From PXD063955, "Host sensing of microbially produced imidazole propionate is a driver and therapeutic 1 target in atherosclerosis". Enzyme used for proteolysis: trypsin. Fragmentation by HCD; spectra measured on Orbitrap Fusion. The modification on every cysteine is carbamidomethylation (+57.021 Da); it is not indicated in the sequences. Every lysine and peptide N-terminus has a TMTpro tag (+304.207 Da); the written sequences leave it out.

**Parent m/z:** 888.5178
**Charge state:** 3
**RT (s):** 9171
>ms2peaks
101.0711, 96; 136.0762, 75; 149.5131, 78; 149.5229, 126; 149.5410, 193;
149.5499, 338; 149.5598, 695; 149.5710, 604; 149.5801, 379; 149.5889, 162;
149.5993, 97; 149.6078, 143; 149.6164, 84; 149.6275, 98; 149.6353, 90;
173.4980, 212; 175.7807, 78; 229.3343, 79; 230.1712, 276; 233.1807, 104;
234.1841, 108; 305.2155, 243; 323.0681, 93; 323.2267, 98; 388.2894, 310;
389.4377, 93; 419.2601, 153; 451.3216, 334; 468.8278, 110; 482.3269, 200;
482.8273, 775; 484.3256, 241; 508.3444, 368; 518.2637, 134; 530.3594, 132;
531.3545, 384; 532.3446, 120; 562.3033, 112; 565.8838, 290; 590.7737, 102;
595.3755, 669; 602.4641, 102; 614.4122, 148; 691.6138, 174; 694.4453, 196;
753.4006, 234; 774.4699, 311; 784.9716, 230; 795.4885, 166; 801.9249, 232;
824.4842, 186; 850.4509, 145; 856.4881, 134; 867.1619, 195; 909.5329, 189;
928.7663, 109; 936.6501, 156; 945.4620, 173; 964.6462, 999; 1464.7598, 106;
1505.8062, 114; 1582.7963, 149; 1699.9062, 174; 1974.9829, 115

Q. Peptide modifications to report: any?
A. None.

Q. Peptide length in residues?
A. It contains 16 residues.

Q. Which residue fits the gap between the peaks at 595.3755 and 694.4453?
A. Difference 99.0698, in line with valine (V) (residue mass 99.0684).

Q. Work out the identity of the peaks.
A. 451.3216 is y1, 508.3444 is y2, 595.3755 is y3, 694.4453 is y4, 795.4885 is y5, 909.5329 is y6, 1505.8062 is y11, 753.4006 is y11(2+), 801.9249 is y12(2+), 1699.9062 is y13, 850.4509 is y13(2+), 419.2601 is b1, 532.3446 is b2, 964.6462 is b3, 482.8273 is b3(2+), 531.3545 is b4(2+), 784.9716 is b9(2+), 936.6501 is a3, 518.2637 is internal-PPPPE, 305.2155 is cleaved tag

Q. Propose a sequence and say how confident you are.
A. NLKPPPPESWNTVSGK - secure

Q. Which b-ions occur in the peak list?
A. b1, b2, b3, b4 and b9.

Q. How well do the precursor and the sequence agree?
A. The calculated value is m/z 888.5161, and the resulting error is +1.9 ppm.